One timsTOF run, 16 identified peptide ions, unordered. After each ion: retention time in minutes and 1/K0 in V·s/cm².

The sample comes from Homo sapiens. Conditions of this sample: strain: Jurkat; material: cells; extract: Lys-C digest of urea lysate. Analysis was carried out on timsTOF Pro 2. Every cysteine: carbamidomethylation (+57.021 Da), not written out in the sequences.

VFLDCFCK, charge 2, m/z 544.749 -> 1/K0 0.830, RT 33.9 min
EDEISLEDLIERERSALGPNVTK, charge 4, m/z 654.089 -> 1/K0 0.861, RT 41.7 min
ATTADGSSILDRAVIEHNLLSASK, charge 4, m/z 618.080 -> 1/K0 0.878, RT 36.4 min
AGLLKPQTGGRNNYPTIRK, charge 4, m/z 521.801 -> 1/K0 0.795, RT 21.5 min
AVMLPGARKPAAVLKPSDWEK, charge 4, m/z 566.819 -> 1/K0 0.890, RT 29.2 min
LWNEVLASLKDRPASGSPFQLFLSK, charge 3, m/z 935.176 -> 1/K0 1.067, RT 47.2 min
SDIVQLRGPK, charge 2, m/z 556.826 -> 1/K0 0.867, RT 23.3 min
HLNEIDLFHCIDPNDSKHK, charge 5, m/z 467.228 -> 1/K0 0.780, RT 30.7 min
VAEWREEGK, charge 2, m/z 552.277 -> 1/K0 0.837, RT 17.6 min
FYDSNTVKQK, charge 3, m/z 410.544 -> 1/K0 0.722, RT 17.0 min
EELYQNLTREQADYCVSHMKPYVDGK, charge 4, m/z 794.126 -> 1/K0 0.979, RT 31.6 min
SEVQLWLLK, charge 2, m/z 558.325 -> 1/K0 0.844, RT 41.4 min
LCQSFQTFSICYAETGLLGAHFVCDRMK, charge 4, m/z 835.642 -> 1/K0 1.005, RT 44.4 min
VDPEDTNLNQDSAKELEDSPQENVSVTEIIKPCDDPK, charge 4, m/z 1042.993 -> 1/K0 1.108, RT 34.7 min
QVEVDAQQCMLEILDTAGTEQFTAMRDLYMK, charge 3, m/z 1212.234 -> 1/K0 1.221, RT 54.2 min
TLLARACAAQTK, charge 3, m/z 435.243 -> 1/K0 0.749, RT 20.1 min